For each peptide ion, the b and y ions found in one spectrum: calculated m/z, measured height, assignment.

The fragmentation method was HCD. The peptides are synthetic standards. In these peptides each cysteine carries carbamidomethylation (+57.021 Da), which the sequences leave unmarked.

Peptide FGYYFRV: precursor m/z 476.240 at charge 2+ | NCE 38
<pre>
118.086 = 3 [y1]
205.097 = 18 [b2]
274.187 = 9 [y2]
421.256 = 33 [y3]
584.319 = 64 [y4]
747.382 = 39 [y5]
804.404 = 100 [y6]
</pre>

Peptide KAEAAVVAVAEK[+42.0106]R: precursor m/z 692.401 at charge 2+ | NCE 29
<pre>
175.119 = 7 [y1]
200.139 = 13 [b2]
329.182 = 15 [b3]
345.224 = 19 [y2]
400.219 = 16 [b4]
471.256 = 29 [b5]
474.267 = 5 [y3]
545.304 = 25 [y4]
570.325 = 46 [b6]
644.373 = 28 [y5]
669.393 = 27 [b7]
715.410 = 71 [y6]
740.430 = 14 [b8]
814.478 = 100 [y7]
839.499 = 12 [b9]
910.536 = 5 [b10]
913.547 = 60 [y8]
984.584 = 45 [y9]
1039.578 = 6 [b11]
1055.621 = 34 [y10]
1184.663 = 39 [y11]
1209.684 = 2 [b12]
1255.700 = 35 [y12]
</pre>

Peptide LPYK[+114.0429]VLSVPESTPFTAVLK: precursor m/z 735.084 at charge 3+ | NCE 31
<pre>
147.113 = 7 [y1]
211.144 = 4 [b2]
260.197 = 8 [y2]
359.265 = 3 [y3]
374.207 = 1 [b3]
388.239 = 19 [y7²⁺]
430.302 = 4 [y4]
438.763 = 3 [y8²⁺]
458.269 = 3 [b7²⁺]
507.803 = 2 [b8²⁺]
531.350 = 5 [y5]
595.327 = 100 [y11²⁺]
616.345 = 5 [b4]
644.861 = 3 [y12²⁺]
678.419 = 6 [y6]
715.414 = 14 [b5]
775.471 = 67 [y7]
828.498 = 11 [b6]
876.519 = 12 [y8]
915.530 = 15 [b7]
963.551 = 37 [y9]
1014.598 = 50 [b8]
1092.594 = 15 [y10]
1189.646 = 37 [y11]
1240.694 = 1 [b10]
</pre>

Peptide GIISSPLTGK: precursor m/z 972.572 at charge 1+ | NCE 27
<pre>
204.134 = 1 [y2]
284.197 = 4 [b3]
305.182 = 10 [y3]
371.229 = 2 [b4]
458.261 = 4 [b5]
515.319 = 100 [y5]
555.314 = 4 [b6]
602.351 = 23 [y6]
668.398 = 7 [b7]
689.383 = 30 [y7]
769.445 = 13 [b8]
802.467 = 13 [y8]
826.467 = 4 [b9]
</pre>

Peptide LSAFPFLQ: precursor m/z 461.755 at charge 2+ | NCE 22
<pre>
147.076 = 100 [y1]
201.123 = 12 [b2]
260.160 = 33 [y2]
272.160 = 12 [b3]
419.229 = 25 [b4]
504.282 = 78 [y4]
516.282 = 14 [b5]
651.350 = 6 [y5]
663.350 = 69 [b6]
776.434 = 36 [b7]
809.419 = 4 [y7]
</pre>

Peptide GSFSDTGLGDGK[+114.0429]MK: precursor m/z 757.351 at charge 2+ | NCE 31
<pre>
145.061 = 4 [b2]
147.113 = 9 [y1]
278.153 = 9 [y2]
292.129 = 5 [b3]
379.161 = 8 [b4]
460.237 = 1 [y8²⁺]
494.188 = 5 [b5]
510.761 = 3 [y9²⁺]
520.291 = 6 [y3]
568.274 = 1 [y10²⁺]
577.313 = 38 [y4]
595.236 = 5 [b6]
652.257 = 5 [b7]
685.324 = 6 [y12²⁺]
692.340 = 16 [y5]
728.840 = 2 [y13²⁺]
749.361 = 100 [y6]
765.341 = 6 [b8]
862.445 = 28 [y7]
919.467 = 78 [y8]
1020.514 = 53 [y9]
1135.541 = 34 [y10]
1222.573 = 37 [y11]
1369.642 = 2 [y12]
</pre>

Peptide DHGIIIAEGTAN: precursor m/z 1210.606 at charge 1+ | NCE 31
<pre>
253.093 = 21 [b2]
310.115 = 52 [b3]
423.199 = 94 [b4]
536.283 = 100 [b5]
649.367 = 54 [b6]
720.404 = 37 [b7]
849.446 = 24 [b8]
906.468 = 8 [b9]
1007.516 = 7 [b10]
</pre>

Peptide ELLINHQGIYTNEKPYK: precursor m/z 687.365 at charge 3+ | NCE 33
<pre>
147.113 = 48 [y1]
243.134 = 42 [b2]
310.176 = 19 [y2]
356.218 = 10 [b3]
407.229 = 100 [y3]
535.324 = 23 [y4]
739.375 = 19 [y12²⁺]
778.409 = 29 [y6]
796.397 = 23 [y13²⁺]
827.433 = 13 [b14²⁺]
879.457 = 32 [y7]
905.484 = 16 [b8]
909.481 = 29 [y15²⁺]
1042.520 = 32 [y8]
1212.626 = 16 [y10]
1340.684 = 16 [y11]
</pre>

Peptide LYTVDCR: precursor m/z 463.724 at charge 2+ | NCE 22
<pre>
277.155 = 28 [b2]
325.650 = 4 [y5²⁺]
335.150 = 9 [y2]
378.202 = 7 [b3]
407.182 = 4 [y6²⁺]
450.177 = 14 [y3]
549.245 = 16 [y4]
650.293 = 100 [y5]
813.356 = 13 [y6]
</pre>